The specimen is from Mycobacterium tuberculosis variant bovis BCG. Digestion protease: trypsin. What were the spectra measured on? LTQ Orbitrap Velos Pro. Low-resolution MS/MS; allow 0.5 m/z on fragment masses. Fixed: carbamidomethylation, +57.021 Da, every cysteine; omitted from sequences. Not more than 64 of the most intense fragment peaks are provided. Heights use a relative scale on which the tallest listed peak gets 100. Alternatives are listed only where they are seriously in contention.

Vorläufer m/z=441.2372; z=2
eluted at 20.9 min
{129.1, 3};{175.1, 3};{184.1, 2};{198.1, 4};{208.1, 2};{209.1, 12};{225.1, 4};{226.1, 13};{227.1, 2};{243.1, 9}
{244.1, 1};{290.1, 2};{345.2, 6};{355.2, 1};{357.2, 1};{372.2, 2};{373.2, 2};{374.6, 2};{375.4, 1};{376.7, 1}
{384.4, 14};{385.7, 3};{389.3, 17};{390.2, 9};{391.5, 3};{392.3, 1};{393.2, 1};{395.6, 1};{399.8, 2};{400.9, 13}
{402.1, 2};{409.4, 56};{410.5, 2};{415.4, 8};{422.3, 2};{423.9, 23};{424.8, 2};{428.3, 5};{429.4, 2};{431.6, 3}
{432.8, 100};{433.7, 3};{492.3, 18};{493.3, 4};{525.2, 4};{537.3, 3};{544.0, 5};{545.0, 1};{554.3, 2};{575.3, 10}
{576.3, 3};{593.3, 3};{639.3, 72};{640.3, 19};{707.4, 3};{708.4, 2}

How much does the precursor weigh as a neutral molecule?
880.460 Da, from (m/z − 1.00728) × 2.

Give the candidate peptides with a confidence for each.
NKFM[Oxidation]GLR - 0.99

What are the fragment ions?
- 175.1: y(1)
- 225.1: b(2)-H2O
- 226.1: b(2)-NH3
- 243.1: b(2)
- 345.2: y(3)
- 372.2: b(3)-H2O
- 384.4: y(6)++
- 390.2: b(3)
- 492.3: y(4)
- 493.3: y(4) isotope
- 537.3: b(4)
- 639.3: y(5)
- 640.3: y(5) isotope
- 707.4: b(6)

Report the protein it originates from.
Probable acyl-CoA dehydrogenase FadE10 (fadE10, P9WQF7), residues 247 to 253.

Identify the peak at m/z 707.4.
The peak at m/z 707.4 comes from b(6), that is, the first 6 residues (NKFMGL), charge 1+.

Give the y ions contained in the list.
y1, y3, y4, y5 and y6.